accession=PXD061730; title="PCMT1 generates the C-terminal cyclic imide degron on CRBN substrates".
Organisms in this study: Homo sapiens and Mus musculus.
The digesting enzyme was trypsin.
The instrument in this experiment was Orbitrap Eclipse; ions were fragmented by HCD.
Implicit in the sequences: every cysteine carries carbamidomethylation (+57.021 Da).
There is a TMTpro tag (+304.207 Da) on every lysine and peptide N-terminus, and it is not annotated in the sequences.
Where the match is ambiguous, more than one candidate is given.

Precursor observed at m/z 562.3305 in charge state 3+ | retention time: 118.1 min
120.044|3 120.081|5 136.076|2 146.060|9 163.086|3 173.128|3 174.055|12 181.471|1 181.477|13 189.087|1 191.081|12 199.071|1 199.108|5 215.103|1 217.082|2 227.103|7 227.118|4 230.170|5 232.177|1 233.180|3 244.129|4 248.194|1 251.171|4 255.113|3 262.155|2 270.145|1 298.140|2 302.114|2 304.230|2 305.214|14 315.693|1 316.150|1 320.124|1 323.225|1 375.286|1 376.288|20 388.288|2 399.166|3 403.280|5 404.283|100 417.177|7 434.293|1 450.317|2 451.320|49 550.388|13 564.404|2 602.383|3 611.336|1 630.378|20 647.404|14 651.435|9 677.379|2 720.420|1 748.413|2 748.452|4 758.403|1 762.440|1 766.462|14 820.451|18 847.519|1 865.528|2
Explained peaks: 451.32: y1 +K; 550.39: y2 +V; 651.44: y3 +T; 766.46: y4 +D; 865.53: y5 +V; 404.28: b1 +V; 630.38: b3 +PE; 820.45: b4 +W[+3.9949]; 434.29: y1-NH3; 748.45: y4-H2O; 847.52: y5-H2O; 376.29: a1; 602.38: a3; 189.09: internal DT-CO; 199.07: internal DT-H2O; 199.11: internal PE-CO; 215.10: internal VD; 217.08: internal DT; 227.10: internal PE; 298.14: internal VDT-H2O; 302.11: internal EW[+3.9949]-H2O; 316.15: internal VDT; 320.12: internal EW[+3.9949]; 399.17: internal PEW[+3.9949]-H2O; 417.18: internal PEW[+3.9949]; 305.21: whole tag
Candidate sequences:
1. VPEW[+3.9949]VDTVK | 0.90
Molecular formula: C65[13C]14H127N13[15N]4O22
Calculated monoisotopic mass: 1683.9693 Da
Intensity explained: 70%
Backbone bonds with an ion: 7 of 8
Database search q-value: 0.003
Neutral mass: 1683.970 Da
Order not fixed by the main ion series: P2-E3